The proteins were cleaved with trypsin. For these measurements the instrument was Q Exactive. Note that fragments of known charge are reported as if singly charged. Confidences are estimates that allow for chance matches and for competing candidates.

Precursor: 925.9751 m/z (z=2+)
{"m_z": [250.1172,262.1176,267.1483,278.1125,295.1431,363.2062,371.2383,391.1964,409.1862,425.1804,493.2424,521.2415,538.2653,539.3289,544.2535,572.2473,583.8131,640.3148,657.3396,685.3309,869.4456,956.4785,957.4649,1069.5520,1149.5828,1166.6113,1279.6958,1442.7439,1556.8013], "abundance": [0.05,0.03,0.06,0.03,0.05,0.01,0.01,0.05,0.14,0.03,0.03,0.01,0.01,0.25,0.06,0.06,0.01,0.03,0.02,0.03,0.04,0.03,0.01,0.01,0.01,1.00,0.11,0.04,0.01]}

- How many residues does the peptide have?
  16 residues long.

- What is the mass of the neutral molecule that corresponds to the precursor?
  Applying (m/z − 1.00728) × 2 yields 1849.936 Da.

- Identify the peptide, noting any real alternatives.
  #1 FFNYLPLSSQDPAPVR 0.99

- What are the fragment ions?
  y3 = 371.24, y5 = 539.33, y8 = 869.45, y9 = 956.48, y11 = 1166.61, y11++ = 583.81, y12 = 1279.70, y14 = 1556.80, b2 = 295.14, b3 = 409.19, b4 = 572.25, b5 = 685.33, y11-NH3 = 1149.58, a2 = 267.15, a4 = 544.25, a5 = 657.34, internal-NY-CO = 250.12, internal-FN = 262.12, internal-NY = 278.11, internal-NYL = 391.20, internal-FNY = 425.18, internal-FNYL = 538.27

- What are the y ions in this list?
  y3, y5, y8, y9, y11, y12 and y14.